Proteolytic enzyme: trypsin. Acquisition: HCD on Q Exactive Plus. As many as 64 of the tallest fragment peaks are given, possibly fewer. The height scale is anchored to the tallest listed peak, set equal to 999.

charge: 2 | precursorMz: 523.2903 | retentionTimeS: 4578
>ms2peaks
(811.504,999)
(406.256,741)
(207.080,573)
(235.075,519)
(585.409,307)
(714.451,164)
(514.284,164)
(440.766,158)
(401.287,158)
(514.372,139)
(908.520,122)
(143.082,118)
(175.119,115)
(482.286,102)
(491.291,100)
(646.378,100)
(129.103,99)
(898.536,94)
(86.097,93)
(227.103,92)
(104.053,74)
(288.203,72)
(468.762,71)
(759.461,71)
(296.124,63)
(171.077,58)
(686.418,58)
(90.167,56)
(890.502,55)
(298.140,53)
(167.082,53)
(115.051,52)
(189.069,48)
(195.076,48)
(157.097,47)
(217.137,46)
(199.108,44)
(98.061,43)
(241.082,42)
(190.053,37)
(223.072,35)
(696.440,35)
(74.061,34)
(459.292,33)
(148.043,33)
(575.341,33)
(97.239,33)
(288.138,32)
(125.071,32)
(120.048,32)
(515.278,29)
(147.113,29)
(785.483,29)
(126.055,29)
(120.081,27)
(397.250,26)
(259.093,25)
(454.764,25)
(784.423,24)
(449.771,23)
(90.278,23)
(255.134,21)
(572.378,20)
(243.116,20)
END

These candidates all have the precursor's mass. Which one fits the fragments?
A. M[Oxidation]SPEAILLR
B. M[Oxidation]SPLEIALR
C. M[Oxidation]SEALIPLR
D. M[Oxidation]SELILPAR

Answer: A

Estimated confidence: 99%
Peak annotations: 811.50 y7 | 406.26 y7^2+ | 207.08 a2 | 235.08 b2 | 585.41 y5 | 714.45 y6 | 514.28 prec-18^2+ | 440.77 y8-18^2+ | 401.29 y3 | 514.37 y4 | 175.12 y1 | 491.29 prec-64^2+ | 898.54 y8 | 86.10 L/I immonium | 227.10 PE internal | 104.05 M immonium | 288.20 y2 | 171.08 b2-64 | 298.14 PEA internal | 199.11 PE-28 internal | 696.44 y6-18 | 120.05 a1 | 397.25 y7-18^2+ | 449.77 y8^2+
Likely interfering peptide: GVMLAVETVK [z=2] - 147.11 y1 | 157.10 b2 | 288.14 b3 | 575.34 y5 | 646.38 y6 | 759.46 y7 | 890.50 y8